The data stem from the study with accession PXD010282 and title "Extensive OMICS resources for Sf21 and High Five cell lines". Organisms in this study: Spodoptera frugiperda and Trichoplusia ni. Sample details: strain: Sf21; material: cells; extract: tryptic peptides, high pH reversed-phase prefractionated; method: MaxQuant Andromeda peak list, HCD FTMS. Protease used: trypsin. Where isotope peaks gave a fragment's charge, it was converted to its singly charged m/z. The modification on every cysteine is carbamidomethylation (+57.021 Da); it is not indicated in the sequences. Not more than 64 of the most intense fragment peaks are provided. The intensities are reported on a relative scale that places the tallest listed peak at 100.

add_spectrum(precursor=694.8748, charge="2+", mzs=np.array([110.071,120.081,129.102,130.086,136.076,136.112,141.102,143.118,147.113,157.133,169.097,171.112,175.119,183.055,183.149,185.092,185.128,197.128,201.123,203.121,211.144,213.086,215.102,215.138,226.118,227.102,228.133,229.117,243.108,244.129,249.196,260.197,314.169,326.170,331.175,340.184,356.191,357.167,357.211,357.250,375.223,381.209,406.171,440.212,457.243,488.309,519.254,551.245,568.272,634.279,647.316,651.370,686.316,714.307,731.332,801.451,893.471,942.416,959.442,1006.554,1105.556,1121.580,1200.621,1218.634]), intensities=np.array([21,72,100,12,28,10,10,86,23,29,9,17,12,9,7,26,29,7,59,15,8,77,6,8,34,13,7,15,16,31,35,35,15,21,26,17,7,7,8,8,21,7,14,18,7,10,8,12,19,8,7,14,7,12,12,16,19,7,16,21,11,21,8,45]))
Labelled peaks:
| m/z | ion |
|---|---|
| 136.08 | imm Y |
| 143.12 | a2 |
| 171.11 | b2 |
| 260.20 | y2 |
| 326.17 | internal-LPD |
| 356.19 | internal-LNQ |
| 357.21 | y3-H2O |
| 375.22 | y3 |
| 381.21 | y6-H2O 2+ |
| 406.17 | internal-NQY |
| 440.21 | internal-PDLN |
| 488.31 | y4 |
| 519.25 | internal-LNQY |
| 568.27 | internal-PDLNQ |
| 651.37 | y5 |
| 731.33 | internal-PDLNQY |
| 893.47 | y7 |
| 1006.55 | y8 |
| 1121.58 | y9 |
| 1200.62 | y10-H2O |
| 1218.63 | y10 |
Match: GLPDLNQYLDKL
Certainty: 0.99
Mods: none | Monoisotopic mass: 1387.7347 Da | Share of listed intensity explained: 33% | Bonds covered: 8 of 11 | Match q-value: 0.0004 | Stretches of unproven order: G1-L2, N6-Q7, K11-L12